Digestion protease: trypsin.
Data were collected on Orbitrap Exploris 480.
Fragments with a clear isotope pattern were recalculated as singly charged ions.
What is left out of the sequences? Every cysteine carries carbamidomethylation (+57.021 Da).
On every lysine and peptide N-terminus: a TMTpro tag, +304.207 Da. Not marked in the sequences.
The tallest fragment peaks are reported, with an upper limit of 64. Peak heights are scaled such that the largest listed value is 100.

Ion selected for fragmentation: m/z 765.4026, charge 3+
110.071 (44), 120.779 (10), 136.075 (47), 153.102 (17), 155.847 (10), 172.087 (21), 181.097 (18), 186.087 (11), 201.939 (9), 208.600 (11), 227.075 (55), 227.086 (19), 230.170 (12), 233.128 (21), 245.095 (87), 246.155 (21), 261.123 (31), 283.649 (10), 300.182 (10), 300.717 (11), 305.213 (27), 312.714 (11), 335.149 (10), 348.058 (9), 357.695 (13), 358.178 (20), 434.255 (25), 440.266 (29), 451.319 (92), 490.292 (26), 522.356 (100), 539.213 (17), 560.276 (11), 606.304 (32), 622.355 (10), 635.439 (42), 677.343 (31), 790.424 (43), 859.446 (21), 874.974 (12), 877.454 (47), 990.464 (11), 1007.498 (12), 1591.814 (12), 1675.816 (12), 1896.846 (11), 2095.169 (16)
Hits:
1. EGDAISPYYDPM[Oxidation]IAK, 0.99
Molecular formula: C91[13C]14H162N18[15N]4O32S
Mass error: +2.7 ppm
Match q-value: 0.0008
Ions assigned:
* 136.075 = Y immonium
* 233.128 = internal PY-CO
* 245.095 = internal PM[Oxidation]
* 261.123 = internal PY
* 305.213 = whole tag
* 358.178 = internal PM[Oxidation]I
* 434.255 = b1
* 440.266 = y5²⁺
* 451.319 = y1
* 522.356 = y2
* 539.213 = internal PYYD
* 606.304 = b3
* 635.439 = y3
* 677.343 = b4
* 790.424 = b5
* 859.446 = b6-H2O
* 877.454 = b6